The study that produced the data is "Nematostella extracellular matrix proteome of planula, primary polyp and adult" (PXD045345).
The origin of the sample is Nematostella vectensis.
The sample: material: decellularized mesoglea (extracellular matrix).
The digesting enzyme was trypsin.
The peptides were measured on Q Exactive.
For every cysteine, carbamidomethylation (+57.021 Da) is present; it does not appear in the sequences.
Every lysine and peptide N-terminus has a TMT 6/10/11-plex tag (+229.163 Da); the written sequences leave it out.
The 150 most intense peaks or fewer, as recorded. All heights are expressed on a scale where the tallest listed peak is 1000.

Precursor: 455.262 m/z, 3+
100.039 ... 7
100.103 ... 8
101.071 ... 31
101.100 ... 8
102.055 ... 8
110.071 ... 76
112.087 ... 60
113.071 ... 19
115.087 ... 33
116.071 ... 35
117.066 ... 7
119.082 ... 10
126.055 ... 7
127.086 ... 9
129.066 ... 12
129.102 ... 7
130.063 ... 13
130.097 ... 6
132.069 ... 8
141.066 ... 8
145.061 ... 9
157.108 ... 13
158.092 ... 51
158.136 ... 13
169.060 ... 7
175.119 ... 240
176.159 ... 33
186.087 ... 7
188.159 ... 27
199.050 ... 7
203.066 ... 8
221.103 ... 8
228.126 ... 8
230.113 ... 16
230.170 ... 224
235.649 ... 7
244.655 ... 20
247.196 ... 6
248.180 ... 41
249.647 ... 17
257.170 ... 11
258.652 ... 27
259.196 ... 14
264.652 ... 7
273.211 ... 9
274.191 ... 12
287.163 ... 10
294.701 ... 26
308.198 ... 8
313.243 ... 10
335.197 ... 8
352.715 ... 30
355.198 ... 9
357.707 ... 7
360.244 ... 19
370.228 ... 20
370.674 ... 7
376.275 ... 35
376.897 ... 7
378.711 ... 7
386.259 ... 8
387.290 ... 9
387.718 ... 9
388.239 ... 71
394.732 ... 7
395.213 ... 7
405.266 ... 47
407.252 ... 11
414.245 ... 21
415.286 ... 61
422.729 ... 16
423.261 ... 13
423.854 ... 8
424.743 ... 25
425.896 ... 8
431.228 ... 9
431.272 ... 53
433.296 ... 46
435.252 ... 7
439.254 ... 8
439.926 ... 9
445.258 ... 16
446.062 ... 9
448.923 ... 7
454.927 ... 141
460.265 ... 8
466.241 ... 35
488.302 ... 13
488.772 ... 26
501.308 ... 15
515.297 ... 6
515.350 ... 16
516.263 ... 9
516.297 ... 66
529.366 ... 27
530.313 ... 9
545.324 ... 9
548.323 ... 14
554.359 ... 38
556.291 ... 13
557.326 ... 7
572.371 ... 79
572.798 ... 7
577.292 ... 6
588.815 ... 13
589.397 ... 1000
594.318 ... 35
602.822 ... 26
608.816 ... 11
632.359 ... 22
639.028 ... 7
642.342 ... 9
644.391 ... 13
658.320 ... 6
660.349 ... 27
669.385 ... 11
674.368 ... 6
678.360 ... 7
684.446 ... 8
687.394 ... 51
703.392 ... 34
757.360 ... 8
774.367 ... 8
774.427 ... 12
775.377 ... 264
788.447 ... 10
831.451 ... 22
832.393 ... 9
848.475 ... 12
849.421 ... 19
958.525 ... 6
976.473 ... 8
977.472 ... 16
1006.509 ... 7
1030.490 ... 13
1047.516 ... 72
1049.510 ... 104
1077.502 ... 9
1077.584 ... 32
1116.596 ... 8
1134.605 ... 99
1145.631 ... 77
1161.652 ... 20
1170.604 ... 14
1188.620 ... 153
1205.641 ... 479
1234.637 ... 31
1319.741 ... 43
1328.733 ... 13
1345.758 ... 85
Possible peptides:
* GTQGSDGKR, 99%
Modified residues: only the fixed ones | Molecular formula: C50[13C]8H100N16[15N]2O19 | Monoisotopic mass: 1362.7621 Da | Bonds covered: 7 of 8 | Organism: Nematostella vectensis | Order not shown by the fragments: G4-S5
Explained peaks:
m/z 175.119: y1 +R
m/z 589.397: y3 +GK
m/z 352.715: y4(2+) +D
m/z 848.475: y6 +GS
m/z 424.743: y6(2+)
m/z 488.772: y7(2+) +Q
m/z 1077.584: y8 +T
m/z 388.239: b2 +GT
m/z 516.297: b3 +Q
m/z 660.349: b5 +GS
m/z 775.377: b6 +D
m/z 832.393: b7 +G
m/z 157.108: y1-18
m/z 158.092: y1-17
m/z 515.350: y2-17
m/z 572.371: y3-17
m/z 687.394: y4-17
m/z 774.427: y5-17
m/z 387.718: y5-17(2+)
m/z 831.451: y6-17
m/z 958.525: y7-18
m/z 370.228: b2-18
m/z 556.291: b4-17
m/z 642.342: b5-18
m/z 757.360: b6-18
m/z 259.196: a1
m/z 360.244: a2
m/z 488.302: a3
m/z 632.359: a5
m/z 117.066: internal-GS-28
m/z 145.061: internal-GS
m/z 186.087: internal-QG
m/z 203.066: internal-SD
m/z 230.113: internal-TQ
m/z 387.290: internal-GK-28
m/z 415.286: internal-GK
m/z 530.313: internal-DGK
m/z 101.071: imm(Q)
m/z 112.087: imm(R-17)
m/z 230.170: whole tag